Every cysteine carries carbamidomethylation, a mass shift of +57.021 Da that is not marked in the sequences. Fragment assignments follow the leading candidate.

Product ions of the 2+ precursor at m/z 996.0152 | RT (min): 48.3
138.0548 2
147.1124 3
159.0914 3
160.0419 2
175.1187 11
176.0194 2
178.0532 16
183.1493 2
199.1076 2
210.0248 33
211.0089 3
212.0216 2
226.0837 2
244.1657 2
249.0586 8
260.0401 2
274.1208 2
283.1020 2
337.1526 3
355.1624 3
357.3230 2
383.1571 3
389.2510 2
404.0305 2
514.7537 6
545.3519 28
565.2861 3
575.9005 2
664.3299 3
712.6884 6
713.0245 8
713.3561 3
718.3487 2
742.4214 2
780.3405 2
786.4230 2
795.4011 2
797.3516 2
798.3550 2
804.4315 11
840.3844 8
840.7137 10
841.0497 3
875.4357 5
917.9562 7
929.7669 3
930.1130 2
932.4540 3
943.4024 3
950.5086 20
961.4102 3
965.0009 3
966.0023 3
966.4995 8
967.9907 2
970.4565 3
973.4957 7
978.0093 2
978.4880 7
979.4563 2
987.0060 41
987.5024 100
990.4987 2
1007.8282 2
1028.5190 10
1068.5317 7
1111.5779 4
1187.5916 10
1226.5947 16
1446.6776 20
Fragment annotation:
y1 +R 175.1187
y3 +LT 389.2510
y4 +R 545.3519
y7 +SGD 804.4315
y9 +GE 990.4987
y14^2 795.4011
b6 742.4214
b10 1187.5916
b13 +SGD 1446.6776
y7-18 786.4230
p-18^2 987.0060
p-17^2 987.5024
internal LC 274.1208
Assignment: KLCLNICVGESGDRLTR
Posterior probability: 98%
Modifications: only the fixed ones
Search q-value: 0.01
Protein match: Large ribosomal subunit protein uL5 (RPL11, P62913)
Organism: Homo sapiens
Residues the ladder does not order: K1-C3, L4-I6, C7-V8, G9-E10, S11-D13, L15-T16

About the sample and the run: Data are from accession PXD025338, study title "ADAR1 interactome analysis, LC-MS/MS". Organism: Homo sapiens. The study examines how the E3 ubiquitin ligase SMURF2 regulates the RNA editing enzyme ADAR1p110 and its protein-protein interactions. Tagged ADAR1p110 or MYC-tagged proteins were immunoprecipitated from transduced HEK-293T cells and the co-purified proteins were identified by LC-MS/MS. The sample: strain: HEK-293T; material: cells. Cleavage enzyme: trypsin. Peptides were fragmented with HCD and the spectra were recorded on Q Exactive.